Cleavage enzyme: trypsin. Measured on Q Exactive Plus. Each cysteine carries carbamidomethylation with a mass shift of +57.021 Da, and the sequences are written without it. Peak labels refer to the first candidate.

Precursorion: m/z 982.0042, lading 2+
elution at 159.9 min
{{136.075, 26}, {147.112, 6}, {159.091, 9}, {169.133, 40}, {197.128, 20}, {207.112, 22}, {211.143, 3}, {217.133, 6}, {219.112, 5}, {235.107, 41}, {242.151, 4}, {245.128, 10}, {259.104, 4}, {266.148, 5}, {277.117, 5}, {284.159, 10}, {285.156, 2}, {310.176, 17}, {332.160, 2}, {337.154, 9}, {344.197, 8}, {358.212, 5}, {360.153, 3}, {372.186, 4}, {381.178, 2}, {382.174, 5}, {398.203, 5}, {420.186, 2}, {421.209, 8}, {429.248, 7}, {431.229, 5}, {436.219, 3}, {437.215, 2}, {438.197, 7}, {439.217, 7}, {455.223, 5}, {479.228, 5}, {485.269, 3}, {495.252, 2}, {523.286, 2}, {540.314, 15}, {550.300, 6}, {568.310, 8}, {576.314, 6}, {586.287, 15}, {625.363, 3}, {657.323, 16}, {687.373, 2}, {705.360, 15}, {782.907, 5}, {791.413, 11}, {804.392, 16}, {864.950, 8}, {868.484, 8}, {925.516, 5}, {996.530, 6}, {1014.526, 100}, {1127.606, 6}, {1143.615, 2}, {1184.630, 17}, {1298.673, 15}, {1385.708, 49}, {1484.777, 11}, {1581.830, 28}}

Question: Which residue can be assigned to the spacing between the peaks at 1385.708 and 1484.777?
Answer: The match is valine (V): gap 99.069, residue mass 99.068.

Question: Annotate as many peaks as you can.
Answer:
147.11  y1+ +K
310.18  y2+ +Y
439.22  y3+ +E
586.29  y4+ +F
657.32  y5+ +A
804.39  y6+ +F
1014.53  y8+ +PL
1127.61  y9+ +L
1184.63  y10+ +G
1298.67  y11+ +N
1385.71  y12+ +S
1484.78  y13+ +V
1581.83  y14+ +P
791.41  y14++
864.95  y15++ +F
235.11  b2+ +YA
382.17  b3+ +F
479.23  b4+ +P
421.21  y3-H2O+
782.91  y14-NH3++
207.11  a2+
169.13  internal PV-CO
197.13  internal PV
211.14  internal LP
217.13  internal FP-CO
219.11  internal AF
245.13  internal FP
259.10  internal SNG
266.15  internal PVS-H2O
277.12  internal FE
284.16  internal PVS
285.16  internal NGL
344.20  internal FPV
358.21  internal PLF
372.19  internal SNGL
398.20  internal PVSN
429.25  internal PLFA
431.23  internal FPVS
455.22  internal PVSNG
568.31  internal PVSNGL
576.31  internal PLFAF
705.36  internal PLFAFE
136.08  immonium Y

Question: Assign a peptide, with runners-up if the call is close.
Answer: YAFPVSNGLPLFAFEYK [firm]

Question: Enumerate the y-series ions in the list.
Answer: y1, y2, y3, y4, y5, y6, y8, y9, y10, y11, y12, y13, y14 and y15.

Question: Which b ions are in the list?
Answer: b2, b3 and b4.